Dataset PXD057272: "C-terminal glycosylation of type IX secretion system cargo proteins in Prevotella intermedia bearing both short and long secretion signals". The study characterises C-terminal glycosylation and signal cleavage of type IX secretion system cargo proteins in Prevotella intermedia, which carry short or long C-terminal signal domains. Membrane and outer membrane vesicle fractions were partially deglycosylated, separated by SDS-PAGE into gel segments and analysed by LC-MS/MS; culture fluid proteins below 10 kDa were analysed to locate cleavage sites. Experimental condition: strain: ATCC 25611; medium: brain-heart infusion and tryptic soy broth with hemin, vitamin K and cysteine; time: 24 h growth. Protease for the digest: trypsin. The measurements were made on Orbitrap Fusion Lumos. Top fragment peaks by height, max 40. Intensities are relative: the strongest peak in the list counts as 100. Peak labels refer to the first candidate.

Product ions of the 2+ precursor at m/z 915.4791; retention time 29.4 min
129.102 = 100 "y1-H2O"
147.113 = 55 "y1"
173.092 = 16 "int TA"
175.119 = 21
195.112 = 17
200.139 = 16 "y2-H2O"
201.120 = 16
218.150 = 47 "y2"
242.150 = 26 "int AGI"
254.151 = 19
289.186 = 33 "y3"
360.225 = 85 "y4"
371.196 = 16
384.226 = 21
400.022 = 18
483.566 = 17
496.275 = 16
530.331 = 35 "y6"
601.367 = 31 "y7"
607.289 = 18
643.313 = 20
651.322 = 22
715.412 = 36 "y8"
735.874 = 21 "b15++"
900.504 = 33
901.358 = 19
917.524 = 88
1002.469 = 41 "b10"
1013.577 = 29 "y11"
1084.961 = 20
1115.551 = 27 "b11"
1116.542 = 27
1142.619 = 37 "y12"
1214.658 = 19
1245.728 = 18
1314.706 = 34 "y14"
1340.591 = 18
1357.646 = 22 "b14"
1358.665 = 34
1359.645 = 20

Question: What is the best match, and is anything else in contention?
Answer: KMGAQTAEANINAGIAAAK [0.99]

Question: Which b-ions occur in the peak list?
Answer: b10, b11, b14 and b15.

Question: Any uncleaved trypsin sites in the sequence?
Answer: 1 missed: after K1.

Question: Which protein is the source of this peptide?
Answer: 3-phosphoglycerate dehydrogenase (CTM58_04520, A0A2M8TU09), residues 270 to 288 (other genes whose proteins hold it: 3).

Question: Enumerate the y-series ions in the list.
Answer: y1, y2, y3, y4, y6, y7, y8, y11, y12 and y14.